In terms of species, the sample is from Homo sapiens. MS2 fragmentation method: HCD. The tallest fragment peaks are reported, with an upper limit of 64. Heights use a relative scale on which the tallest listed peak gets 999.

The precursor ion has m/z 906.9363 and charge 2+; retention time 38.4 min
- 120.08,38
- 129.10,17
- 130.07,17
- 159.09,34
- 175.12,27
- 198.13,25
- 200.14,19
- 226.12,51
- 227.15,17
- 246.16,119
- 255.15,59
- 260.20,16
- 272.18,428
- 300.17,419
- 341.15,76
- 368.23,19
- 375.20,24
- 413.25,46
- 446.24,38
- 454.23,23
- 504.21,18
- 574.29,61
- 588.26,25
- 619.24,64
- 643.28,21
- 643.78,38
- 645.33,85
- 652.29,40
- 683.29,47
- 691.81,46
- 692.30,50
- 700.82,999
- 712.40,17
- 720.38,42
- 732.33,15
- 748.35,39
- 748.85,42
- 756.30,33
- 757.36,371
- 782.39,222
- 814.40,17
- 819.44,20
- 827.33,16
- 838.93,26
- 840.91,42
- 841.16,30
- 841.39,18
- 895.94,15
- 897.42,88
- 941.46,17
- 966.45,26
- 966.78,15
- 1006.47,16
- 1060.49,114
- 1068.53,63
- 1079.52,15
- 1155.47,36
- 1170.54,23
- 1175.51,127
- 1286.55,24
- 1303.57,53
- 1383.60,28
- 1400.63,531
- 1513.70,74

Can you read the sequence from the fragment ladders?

Charge 2+ and m/z 906.9363 put the neutral mass of the precursor at 1811.858 Da.

The y ions, taken from the C-terminus, build up from water plus a proton (19.018):
y1 175.12: +156.10 = R
y2 246.16: +71.04 = A
y3 375.20: +129.04 = E
y4 446.24: +71.04 = A
y5 574.29: +128.05 = Q
y6 645.33: +71.04 = A
y7 782.39: +137.06 = H
y8 897.42: +115.03 = D
y9 1060.49: +163.07 = Y
y10 1175.51: +115.02 = D
y11 1303.57: +128.06 = Q
y12 1400.63: +97.06 = P
y13 1513.70: +113.07 = L/I
Delta mass, final y ion to intact peptide (MH+): 299.17 = perhaps L/I + W (order unknown)

b series, read from the N-terminus, beginning at a proton (1.007):
b2 300.17: +299.16 = perhaps L/I + W (order unknown)
b3 413.25: +113.08 = L/I

Partial sequence: (299.16 Da)LPQDYDHAQAEAR. L stands for leucine or isoleucine, which have the same mass.

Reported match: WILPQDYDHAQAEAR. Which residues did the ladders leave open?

299.16: WI, 299.163 by calculation
The whole peptide comes to 1811.859 Da, against 1811.858 measured.

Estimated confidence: 0.99
Assignments: [(175.12, "y1"), (246.16, "y2"), (375.20, "y3"), (446.24, "y4"), (574.29, "y5"), (645.33, "y6"), (782.39, "y7"), (897.42, "y8"), (1060.49, "y9"), (1175.51, "y10"), (588.26, "y10²⁺"), (1303.57, "y11"), (652.29, "y11²⁺"), (1400.63, "y12"), (700.82, "y12²⁺"), (1513.70, "y13"), (757.36, "y13²⁺"), (300.17, "b2"), (413.25, "b3"), (1286.55, "y11-NH3"), (643.28, "y11-H2O²⁺"), (643.78, "y11-NH3²⁺"), (1383.60, "y12-NH3"), (691.81, "y12-H2O²⁺"), (692.30, "y12-NH3²⁺"), (748.35, "y13-H2O²⁺"), (748.85, "y13-NH3²⁺"), (272.18, "a2"), (198.13, "PQ-CO internal"), (226.12, "PQ internal"), (341.15, "PQD internal"), (454.23, "LPQD internal"), (504.21, "PQDY internal"), (619.24, "PQDYD internal"), (756.30, "PQDYDH internal"), (159.09, "immonium W")]